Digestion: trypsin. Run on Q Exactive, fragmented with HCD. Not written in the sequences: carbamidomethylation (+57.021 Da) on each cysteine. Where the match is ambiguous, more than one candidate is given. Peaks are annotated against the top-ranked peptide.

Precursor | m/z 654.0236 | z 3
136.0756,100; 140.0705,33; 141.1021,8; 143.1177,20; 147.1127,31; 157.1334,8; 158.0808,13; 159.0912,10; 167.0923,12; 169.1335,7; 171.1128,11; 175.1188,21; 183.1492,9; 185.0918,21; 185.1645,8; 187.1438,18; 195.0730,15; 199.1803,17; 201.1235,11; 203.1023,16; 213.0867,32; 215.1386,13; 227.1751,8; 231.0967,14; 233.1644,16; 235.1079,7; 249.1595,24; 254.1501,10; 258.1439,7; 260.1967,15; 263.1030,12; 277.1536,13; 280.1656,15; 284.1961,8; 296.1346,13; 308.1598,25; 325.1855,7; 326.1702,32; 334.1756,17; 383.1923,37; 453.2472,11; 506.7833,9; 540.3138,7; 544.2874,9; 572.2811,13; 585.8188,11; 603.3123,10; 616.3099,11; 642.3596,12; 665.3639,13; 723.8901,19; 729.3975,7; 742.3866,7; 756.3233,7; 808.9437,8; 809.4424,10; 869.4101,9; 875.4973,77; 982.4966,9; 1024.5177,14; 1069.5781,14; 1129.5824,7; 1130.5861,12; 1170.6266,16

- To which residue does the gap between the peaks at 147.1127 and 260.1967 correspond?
  The gap is 113.0840, which matches leucine or isoleucine (L/I), residue mass 113.0841.

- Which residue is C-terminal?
  Lysine (K)

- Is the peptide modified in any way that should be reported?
  The answer is no.

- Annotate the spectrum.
  m/z 136.0756: imm. Y
m/z 143.1177: internal LG-CO
m/z 147.1127: y1+
m/z 171.1128: internal LG
m/z 187.1438: internal TL-CO
m/z 203.1023: a2+
m/z 213.0867: b2-H2O+
m/z 215.1386: internal TL
m/z 231.0967: b2+
m/z 249.1595: internal LY-CO
m/z 260.1967: y2+
m/z 277.1536: internal LY
m/z 284.1961: internal LGL
m/z 296.1346: internal TGH
m/z 325.1855: internal PIN
m/z 326.1702: b3-H2O+
m/z 334.1756: internal GLY
m/z 383.1923: b4-H2O+
m/z 453.2472: internal PINQ
m/z 506.7833: y8++
m/z 585.8188: y10++
m/z 616.3099: internal PINQY
m/z 642.3596: y11++
m/z 665.3639: y5+
m/z 723.8901: y12++
m/z 729.3975: internal PINQYL
m/z 808.9437: y14++
m/z 809.4424: y14++ M+1
m/z 875.4973: y7+
m/z 1069.5781: y9+
m/z 1170.6266: y10+

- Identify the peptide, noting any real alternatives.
  ETLGLYLTGHPINQYLK - 0.99

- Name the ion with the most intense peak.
  What appears at m/z 136.0756 is imm. Y, namely the immonium ion of tyrosine.

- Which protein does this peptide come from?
  DNA polymerase III subunit alpha (dnaE, Q8X8X5), residues 955 to 971.